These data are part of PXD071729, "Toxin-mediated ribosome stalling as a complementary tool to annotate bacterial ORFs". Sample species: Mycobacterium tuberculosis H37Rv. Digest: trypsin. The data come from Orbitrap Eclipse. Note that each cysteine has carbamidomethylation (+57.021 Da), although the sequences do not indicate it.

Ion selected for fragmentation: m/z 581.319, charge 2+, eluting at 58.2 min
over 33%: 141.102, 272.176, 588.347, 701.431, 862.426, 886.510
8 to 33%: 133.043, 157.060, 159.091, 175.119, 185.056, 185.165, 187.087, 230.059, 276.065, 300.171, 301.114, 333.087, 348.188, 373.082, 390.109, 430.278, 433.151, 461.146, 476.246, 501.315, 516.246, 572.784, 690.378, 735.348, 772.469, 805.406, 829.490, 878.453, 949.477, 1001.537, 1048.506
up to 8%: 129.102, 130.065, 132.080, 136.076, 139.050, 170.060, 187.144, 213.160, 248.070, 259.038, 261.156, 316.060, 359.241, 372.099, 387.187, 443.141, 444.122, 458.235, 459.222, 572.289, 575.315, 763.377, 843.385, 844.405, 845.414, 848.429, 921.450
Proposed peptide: LVTLCGTGGVGK 0.90
Mods: only the fixed ones | Chemical formula: C49H88N14O16S | Calculated monoisotopic mass: 1160.6223 Da | Intensity explained: 8% | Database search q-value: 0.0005 | Protein: Putative HTH-type transcriptional regulator Rv0890c (Rv0890c, P9WMG1) | Position in protein: 10-21 | Taxon: Mycobacterium tuberculosis | Measured neutral mass: 1160.623 Da | Stretches of unproven order: L1-V2, G6-K12
Identified fragments: 129.10 -> y1-H2O+; 133.04 -> immonium C(cam); 185.17 -> a2+; 213.16 -> b2+; 575.32 -> y7+; 735.35 -> y8+; 848.43 -> y9+; 949.48 -> y10+
Another precursor seems to contribute: IWGDTLQSNK, charge 2, m/z 581.30; its peaks: 261.16 -> y2+; 300.17 -> b2+; 348.19 -> y3+; 476.25 -> y4+; 690.38 -> y6+; 805.41 -> y7+; 862.43 -> y8+; 1048.51 -> y9+